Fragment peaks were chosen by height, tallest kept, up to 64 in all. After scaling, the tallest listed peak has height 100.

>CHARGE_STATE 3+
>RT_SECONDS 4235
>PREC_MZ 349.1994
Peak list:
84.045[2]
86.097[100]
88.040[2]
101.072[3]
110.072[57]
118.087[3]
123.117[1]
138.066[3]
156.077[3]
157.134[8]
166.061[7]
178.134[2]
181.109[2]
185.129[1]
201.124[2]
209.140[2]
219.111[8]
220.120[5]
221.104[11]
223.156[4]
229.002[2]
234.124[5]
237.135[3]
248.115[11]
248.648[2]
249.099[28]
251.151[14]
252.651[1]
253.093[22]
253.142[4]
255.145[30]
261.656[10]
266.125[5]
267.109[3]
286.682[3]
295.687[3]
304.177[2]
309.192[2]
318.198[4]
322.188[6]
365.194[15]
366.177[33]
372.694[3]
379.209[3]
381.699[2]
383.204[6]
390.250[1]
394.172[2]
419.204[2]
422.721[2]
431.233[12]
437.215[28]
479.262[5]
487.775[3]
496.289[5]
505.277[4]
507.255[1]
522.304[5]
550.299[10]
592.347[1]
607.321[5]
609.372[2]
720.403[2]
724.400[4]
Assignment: ALHDLLQHV
Chance of being right: 0.99
PTMs: none; Chemical formula: C47H76N14O13; Monoisotopic mass: 1044.5716 Da; Error: +4.5 ppm; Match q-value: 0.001; Protein's organism: Homo sapiens
What each peak is: 118.087: y1, 255.145: y2, 383.204: y3, 496.289: y4, 248.648: y4(2+), 609.372: y5, 724.400: y6, 431.233: y7(2+), 487.775: y8(2+), 185.129: b2, 322.188: b3, 437.215: b4, 219.111: b4(2+), 550.299: b5, 237.135: y2-H2O, 365.194: y3-H2O, 366.177: y3-NH3, 479.262: y4-NH3, 592.347: y5-NH3, 422.721: y7-NH3(2+), 304.177: b3-H2O, 419.204: b4-H2O, 157.134: a2, 522.304: a5, 223.156: internal-LH-CO, 251.151: internal-LH, 253.093: internal-HD, 266.125: internal-QH, 379.209: internal-LQH, 84.045: Q-NH3 immonium, 86.097: L/I immonium, 88.040: D immonium, 101.072: Q immonium, 110.072: H immonium

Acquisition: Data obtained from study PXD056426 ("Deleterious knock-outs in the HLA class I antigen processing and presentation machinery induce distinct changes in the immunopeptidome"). Sampled organism(s): Homo sapiens. Which protease was used? None; the peptides were measured undigested. The spectra come from Q Exactive HF, and fragmentation was by HCD.